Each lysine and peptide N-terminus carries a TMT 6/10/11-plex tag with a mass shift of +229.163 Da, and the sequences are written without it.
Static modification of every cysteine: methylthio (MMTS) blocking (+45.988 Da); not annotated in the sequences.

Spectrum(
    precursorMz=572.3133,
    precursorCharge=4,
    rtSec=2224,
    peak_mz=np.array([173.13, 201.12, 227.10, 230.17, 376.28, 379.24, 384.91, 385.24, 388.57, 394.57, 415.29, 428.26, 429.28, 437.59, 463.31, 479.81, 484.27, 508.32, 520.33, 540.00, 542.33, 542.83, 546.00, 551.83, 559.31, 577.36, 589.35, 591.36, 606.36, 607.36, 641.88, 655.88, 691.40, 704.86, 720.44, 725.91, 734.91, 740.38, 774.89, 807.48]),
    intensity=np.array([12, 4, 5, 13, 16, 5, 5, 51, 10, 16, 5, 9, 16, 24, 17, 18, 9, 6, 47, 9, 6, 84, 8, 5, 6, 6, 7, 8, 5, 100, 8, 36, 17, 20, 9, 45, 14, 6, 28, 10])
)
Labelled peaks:
- 376.28: y1 +K
- 463.31: y2 +S
- 520.33: y3 +G
- 607.36: y4 +S
- 720.44: y5 +I
- 807.48: y6 +S
- 429.28: b5++
- 479.81: b6++ +T
- 508.32: b7++ +G
- 704.86: b10++ +S(+79.97)PE
- 740.38: b11++ +A
- 589.35: y4-H2O
- 542.83: b8-H3PO4++
- 591.36: b9-H3PO4++
- 655.88: b10-H3PO4++
- 691.40: b11-H3PO4++
- 734.91: b12-H3PO4++
- 774.89: b12-H2O++
- 173.13: internal-VT-CO
- 201.12: internal-VT
- 227.10: internal-PE
- 415.29: internal-KG
- 230.17: cleaved tag
Rank 1: GKGGVTGS(+79.97)PEASISGSK (prob. 99%)
Formula: C86[13C]12H168N22[15N]3O34P | Calculated monoisotopic mass: 2285.2237 Da | Mass error: +0.2 ppm | Intensity explained: 69% | Protein: AHNAK nucleoprotein (Ahnak, E9Q616) | Taxon: Mus musculus

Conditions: The sample was sourced from Mus musculus. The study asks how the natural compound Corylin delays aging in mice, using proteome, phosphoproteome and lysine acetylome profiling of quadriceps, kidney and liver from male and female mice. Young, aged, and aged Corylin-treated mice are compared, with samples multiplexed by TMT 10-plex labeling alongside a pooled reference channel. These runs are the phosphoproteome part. Conditions of this sample: strain: C57BL/6J; material: quadriceps muscle; extract: TiO2 phosphopeptide enrichment (acetyl-lysine flow-through); sex: male; mixed groups: young, aged, aged + Corylin, pooled reference. enzyme=trypsin. Run on Orbitrap Fusion Lumos.